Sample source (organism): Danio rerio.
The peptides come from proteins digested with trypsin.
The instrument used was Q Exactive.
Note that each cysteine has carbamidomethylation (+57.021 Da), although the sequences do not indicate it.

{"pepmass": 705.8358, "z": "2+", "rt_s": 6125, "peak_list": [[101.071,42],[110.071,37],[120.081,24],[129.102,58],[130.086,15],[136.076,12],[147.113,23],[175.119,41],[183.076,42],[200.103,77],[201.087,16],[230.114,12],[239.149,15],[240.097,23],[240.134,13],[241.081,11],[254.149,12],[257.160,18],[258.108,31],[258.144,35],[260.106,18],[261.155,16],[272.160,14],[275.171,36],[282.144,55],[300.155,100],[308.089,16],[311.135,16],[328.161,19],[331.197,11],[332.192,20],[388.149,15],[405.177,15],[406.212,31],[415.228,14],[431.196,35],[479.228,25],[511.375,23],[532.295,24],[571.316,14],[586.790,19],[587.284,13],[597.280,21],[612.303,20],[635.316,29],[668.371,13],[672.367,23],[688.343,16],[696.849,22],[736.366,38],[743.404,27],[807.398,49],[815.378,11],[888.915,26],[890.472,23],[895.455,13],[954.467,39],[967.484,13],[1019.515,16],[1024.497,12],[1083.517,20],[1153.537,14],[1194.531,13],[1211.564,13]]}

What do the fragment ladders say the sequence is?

At charge 2+, a precursor m/z of 705.8358 gives a neutral mass of 1409.657 Da.

y ions: C-terminus first, starting mass water plus a proton (19.018):
y1 147.113: +128.095 = K
y2 261.155: +114.042 = N
y3 332.192: +71.037 = A
y4 479.228: +147.036 = M(+15.99)
y(n) 635.316: +156.088 = a gap that fits R, or G + V (order open)
y(n) 736.366: +101.050 = T
y(n) 807.398: +71.032 = A
y(n) 954.467: +147.069 = F
y(n) 1083.517: +129.050 = E
y(n) 1211.564: +128.047 = Q
From: last y ion; to: whole peptide (MH+); difference: 199.10 = a gap that fits A + Q (order open)

From the N-terminus, the b series, with one proton (1.007) as its origin:
b2 200.103: +199.096 = a gap that fits A + Q (order open)
b3 328.161: +128.058 = Q

Combined: <199.096>QEFAT<156.088>M[+15.9949]ANK. These steps give only the mass of each gap.

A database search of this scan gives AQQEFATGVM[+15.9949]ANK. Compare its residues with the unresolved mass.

AQ accounts for the 199.096 gap (calc. 199.096).
GV accounts for the 156.088 gap (calc. 156.090).
Calculated mass 1409.661 Da; observed 1409.657 Da.

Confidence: very strong
Annotation:
101.071,Q immonium
120.081,F immonium
129.102,y(1)-H2O
130.086,y(1)-NH3
147.113,y(1)
183.076,b(2)-NH3
200.103,b(2)
230.114,internal ATG
240.134,internal TGV-H2O
258.144,internal TGV
261.155,y(2)
311.135,b(3)-NH3
328.161,b(3)
332.192,y(3)
405.177,internal QEF
415.228,y(4)-CH4SO
479.228,y(4)
571.316,y(6)-CH4SO
597.280,y(11)-H2O++
635.316,y(6)
672.367,y(7)-CH4SO
736.366,y(7)
743.404,y(8)-CH4SO
807.398,y(8)
890.472,y(9)-CH4SO
954.467,y(9)
1019.515,y(10)-CH4SO
1083.517,y(10)
1211.564,y(11)